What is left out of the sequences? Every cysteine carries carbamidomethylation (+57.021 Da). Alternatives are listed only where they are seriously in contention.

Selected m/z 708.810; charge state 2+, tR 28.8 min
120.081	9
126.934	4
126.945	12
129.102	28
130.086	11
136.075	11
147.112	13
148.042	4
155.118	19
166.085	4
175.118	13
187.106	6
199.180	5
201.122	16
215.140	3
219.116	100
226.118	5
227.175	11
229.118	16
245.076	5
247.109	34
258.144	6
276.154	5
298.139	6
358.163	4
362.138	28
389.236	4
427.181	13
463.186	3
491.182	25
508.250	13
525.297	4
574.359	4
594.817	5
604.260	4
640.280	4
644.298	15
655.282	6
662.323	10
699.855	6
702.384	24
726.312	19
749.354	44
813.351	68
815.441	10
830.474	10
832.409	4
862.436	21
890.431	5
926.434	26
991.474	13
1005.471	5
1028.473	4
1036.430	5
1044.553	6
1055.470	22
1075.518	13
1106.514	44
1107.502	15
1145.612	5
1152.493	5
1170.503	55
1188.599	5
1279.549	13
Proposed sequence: M[Oxidation]VDEISAM[Oxidation]GFER - near certain
Mods: oxidation on M1 and oxidation on M8 | Molecular formula: C58H93N15O22S2 | Bond coverage: 8 of 11 | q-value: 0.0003 | Source protein: UV excision repair protein RAD23 (RAD23B, A0A2B4SG04) | Residues: 163-174
Annotation: immonium F = 120.081, y1 = 175.118, internal IS = 201.122, a2 = 219.116, internal DE = 245.076, b2 = 247.109, b3-CH4SO = 298.139, b3 = 362.138, b4-CH4SO = 427.181, a4 = 463.186, b4 = 491.182, y4 = 508.250, b5 = 604.260, y5 = 655.282, y6-CH4SO = 662.323, y6 = 726.312, y7-CH4SO = 749.354, y7 = 813.351, y8-CH4SO = 862.436, y8 = 926.434, y9-CH4SO = 991.474, y9 = 1055.470, y10-H2O = 1152.493, y10 = 1170.503

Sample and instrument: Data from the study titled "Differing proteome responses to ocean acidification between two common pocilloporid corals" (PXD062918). The sample was sourced from Stylophora pistillata. Sample details: material: whole body tissue; treatment: seawater pCO2 ~940 ppm; time: 62 days; medium: seawater at 28 C; method: Q Exactive HF, label-free. The proteins had been digested by trypsin. Precursor fragmentation: HCD.